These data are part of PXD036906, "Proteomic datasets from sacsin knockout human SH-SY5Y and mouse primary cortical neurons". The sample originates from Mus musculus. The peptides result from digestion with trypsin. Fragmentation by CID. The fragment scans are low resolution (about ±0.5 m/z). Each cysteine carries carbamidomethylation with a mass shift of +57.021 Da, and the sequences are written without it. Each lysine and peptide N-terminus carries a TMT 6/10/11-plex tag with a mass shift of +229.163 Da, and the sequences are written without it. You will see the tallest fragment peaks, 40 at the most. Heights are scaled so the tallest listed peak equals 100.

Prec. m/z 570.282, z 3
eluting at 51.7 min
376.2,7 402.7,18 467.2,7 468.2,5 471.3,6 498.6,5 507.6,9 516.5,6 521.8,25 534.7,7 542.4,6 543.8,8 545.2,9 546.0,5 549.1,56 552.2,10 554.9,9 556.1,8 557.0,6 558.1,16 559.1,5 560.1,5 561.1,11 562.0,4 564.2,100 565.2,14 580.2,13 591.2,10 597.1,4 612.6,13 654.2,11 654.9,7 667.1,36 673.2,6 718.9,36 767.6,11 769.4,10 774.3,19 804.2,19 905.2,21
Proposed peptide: WEQTMHSIYER
Match probability: 99%
Modified residues: only the fixed ones | Formula: C73[13C]4H114N19[15N]O22S | Precursor neutral mass: 1707.824 Da | Residues whose order the peaks leave open: W1-E2, Y9-E10
Fragment matches:
m/z 402.7: y6(2+)
m/z 467.2: y3
m/z 521.8: b6(2+)
m/z 545.2: b2
m/z 564.2: parent-18(3+)
m/z 580.2: y4
m/z 667.1: y5
m/z 673.2: b3
m/z 767.6: b10(2+)
m/z 774.3: b4
m/z 804.2: y6
m/z 905.2: b5